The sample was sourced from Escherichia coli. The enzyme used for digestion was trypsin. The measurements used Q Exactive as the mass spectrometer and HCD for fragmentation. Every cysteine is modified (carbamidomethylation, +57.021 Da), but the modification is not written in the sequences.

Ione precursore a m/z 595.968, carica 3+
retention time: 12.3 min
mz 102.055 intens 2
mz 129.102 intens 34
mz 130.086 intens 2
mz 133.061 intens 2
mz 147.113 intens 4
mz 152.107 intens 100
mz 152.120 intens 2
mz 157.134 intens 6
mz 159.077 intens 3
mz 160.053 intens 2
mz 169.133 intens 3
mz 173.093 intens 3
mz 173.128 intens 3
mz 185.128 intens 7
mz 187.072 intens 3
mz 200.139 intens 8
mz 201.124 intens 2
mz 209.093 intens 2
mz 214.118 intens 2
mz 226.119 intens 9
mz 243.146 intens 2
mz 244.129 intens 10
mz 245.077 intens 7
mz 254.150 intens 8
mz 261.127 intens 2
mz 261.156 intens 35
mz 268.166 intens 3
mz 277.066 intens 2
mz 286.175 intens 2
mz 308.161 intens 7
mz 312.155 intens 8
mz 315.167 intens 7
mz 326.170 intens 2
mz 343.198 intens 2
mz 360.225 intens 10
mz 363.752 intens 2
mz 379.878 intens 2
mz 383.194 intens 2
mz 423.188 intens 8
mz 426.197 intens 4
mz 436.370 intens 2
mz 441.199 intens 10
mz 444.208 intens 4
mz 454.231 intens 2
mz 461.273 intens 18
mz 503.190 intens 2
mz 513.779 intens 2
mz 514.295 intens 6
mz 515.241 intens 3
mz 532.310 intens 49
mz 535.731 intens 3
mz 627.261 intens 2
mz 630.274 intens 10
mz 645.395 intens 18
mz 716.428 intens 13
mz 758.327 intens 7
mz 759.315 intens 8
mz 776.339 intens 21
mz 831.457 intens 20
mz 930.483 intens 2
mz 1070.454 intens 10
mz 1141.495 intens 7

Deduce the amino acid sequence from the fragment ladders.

The precursor has m/z 595.968 and charge 3+, which gives a neutral mass of 1784.882 Da.

Beginning at water plus a proton (19.018), read the y ions from the C-terminus:
y1 147.113: +128.095 = K
y2 261.156: +114.043 = N
y3 360.225: +99.069 = V
y4 461.273: +101.048 = T
y5 532.310: +71.037 = A
y6 645.395: +113.085 = L/I
y7 716.428: +71.033 = A
y8 831.457: +115.029 = D
MH+ minus the last y ion: 954.43 = a gap that this step does not resolve

b series, read from the N-terminus, starting from a proton (1.007):
b2 200.139: +199.132 = a gap that fits A + K (order open)
b3 315.167: +115.028 = D
b4 444.208: +129.041 = E
b5 515.241: +71.033 = A
b6 630.274: +115.033 = D
b7 759.315: +129.041 = E
b(n) 1070.454: +311.139 = a gap that this step does not resolve
b(n) 1141.495: +71.041 = A

Joining the ladders at b 759.315 and y 831.457: 196.12 = a gap that fits P + V (order open)

The steps fix [199.132]DEADE[196.12]DALATVNK, where a mass stands for residues that they leave open. Leu and Ile weigh the same, so both are written L.

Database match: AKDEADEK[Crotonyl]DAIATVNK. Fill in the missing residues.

- AK: calculated 199.132, observed 199.132
- K[Crotonyl]: calculated 196.121, observed 196.12
Whole peptide: calculated 1784.879 Da, measured 1784.882.

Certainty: 0.99
Peak labels:
102.055 → imm E
129.102 → y1-H2O
130.086 → y1-NH3
147.113 → y1
157.134 → AI-CO internal
159.077 → AD-CO internal
173.093 → AT internal
173.128 → TV-CO internal
185.128 → AI internal
187.072 → AD internal
200.139 → b2
201.124 → TV internal
214.118 → VN internal
243.146 → y2-H2O
244.129 → y2-NH3
245.077 → DE internal
261.156 → y2
268.166 → IAT-H2O internal
286.175 → IAT internal
308.161 → EK[Crotonyl]-H2O internal
312.155 → K[Crotonyl]D internal
315.167 → b3
326.170 → EK[Crotonyl] internal
343.198 → y3-NH3
360.225 → y3
383.194 → K[Crotonyl]DA internal
423.188 → DEK[Crotonyl]-H2O internal
426.197 → b4-H2O
441.199 → DEK[Crotonyl] internal
444.208 → b4
461.273 → y4
514.295 → y9^2
515.241 → b5
532.310 → y5
535.731 → b9^2
630.274 → b6
645.395 → y6
716.428 → y7
759.315 → b7
831.457 → y8
1070.454 → b9
1141.495 → b10